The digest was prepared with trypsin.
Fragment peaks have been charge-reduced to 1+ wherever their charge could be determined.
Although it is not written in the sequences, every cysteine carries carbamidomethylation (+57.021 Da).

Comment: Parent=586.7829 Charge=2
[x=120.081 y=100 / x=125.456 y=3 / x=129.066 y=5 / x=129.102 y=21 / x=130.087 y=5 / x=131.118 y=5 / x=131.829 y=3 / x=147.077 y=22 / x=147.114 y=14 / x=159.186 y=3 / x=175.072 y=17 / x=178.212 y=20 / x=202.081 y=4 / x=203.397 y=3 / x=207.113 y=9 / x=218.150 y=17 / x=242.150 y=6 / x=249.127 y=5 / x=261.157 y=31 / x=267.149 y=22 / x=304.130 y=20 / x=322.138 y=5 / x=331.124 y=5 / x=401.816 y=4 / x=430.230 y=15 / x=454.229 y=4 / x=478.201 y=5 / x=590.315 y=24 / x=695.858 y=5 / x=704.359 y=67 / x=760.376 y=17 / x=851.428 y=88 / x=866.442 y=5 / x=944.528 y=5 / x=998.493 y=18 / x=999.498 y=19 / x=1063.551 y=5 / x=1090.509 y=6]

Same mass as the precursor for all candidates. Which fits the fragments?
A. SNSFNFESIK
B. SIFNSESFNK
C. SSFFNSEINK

Best fit: C
Matched b and y fragment ions: 2 for A, 2 for B and 8 for C.

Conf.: 99%
Assignments: 120.08: imm. F; 129.10: y1-H2O; 130.09: y1-NH3; 147.08: a2; 147.11: y1; 175.07: b2; 202.08: int. NS; 261.16: y2; 304.13: b3-H2O; 322.14: b3; 331.12: int. NSE; 590.32: y5; 704.36: y6; 851.43: y7; 998.49: y8; 999.50: y8 M+1